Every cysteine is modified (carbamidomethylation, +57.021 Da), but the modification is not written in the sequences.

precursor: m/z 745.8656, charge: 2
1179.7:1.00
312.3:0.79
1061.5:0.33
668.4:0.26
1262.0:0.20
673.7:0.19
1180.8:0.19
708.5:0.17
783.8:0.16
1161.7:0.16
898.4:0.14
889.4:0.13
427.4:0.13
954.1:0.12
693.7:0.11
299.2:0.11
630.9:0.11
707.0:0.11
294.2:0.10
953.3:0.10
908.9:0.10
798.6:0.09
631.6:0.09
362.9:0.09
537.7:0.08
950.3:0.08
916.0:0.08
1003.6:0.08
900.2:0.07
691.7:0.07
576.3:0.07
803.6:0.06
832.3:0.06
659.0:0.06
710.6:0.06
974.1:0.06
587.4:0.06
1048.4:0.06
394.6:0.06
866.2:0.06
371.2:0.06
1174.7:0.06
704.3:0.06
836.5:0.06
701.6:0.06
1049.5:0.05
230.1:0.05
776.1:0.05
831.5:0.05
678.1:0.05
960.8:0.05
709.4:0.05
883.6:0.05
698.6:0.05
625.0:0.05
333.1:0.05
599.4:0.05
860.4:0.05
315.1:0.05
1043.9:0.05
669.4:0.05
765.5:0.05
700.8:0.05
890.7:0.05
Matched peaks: 312.3 y2 +HR; 427.4 y3 +N[Deamidated]; 668.4 y5 +LK; 783.8 y6 +D; 898.4 y7 +D; 1061.5 y8 +Y; 1174.7 y9 +I; 1262.0 y10 +S; 631.6 y10++; 230.1 b2 +TQ; 708.5 b6; 1179.7 b10; 294.2 y2-H2O; 765.5 y6-H2O; 299.2 b3-H2O; 576.3 b5-NH3; 1161.7 b10-H2O; 669.4 y5 iso1; 709.4 b6 iso1; 1180.8 b10 iso1
Candidates, best first:
1) TQSIYDDLKN[Deamidated]HR (99%)
Mods: deamidation on N10 | Chemical formula: C63H99N19O23 | Calculated monoisotopic mass: 1489.7161 Da | Explained intensity: 57% | Cleavages seen: 8 of 11 | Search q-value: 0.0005 | From protein: Amino acid transporter (SLC1A2, A0A3Q1MR13) | Location: 530-541 | Neutral mass: 1489.717 Da | Order not fixed by the main ion series: T1-Q2, L8-K9, H11-R12

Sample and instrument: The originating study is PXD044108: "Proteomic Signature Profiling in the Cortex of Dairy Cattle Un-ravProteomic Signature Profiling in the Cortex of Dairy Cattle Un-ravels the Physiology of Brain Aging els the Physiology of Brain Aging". The specimen is from Bos taurus. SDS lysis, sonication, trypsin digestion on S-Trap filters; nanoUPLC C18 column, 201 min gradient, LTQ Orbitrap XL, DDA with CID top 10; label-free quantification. Experimental condition: material: brain cortex; health: healthy; treatment: aged (16-24 years). The digestion used trypsin. Tandem mass spectra were obtained by CID. Fragment m/z values are accurate only to about 0.5.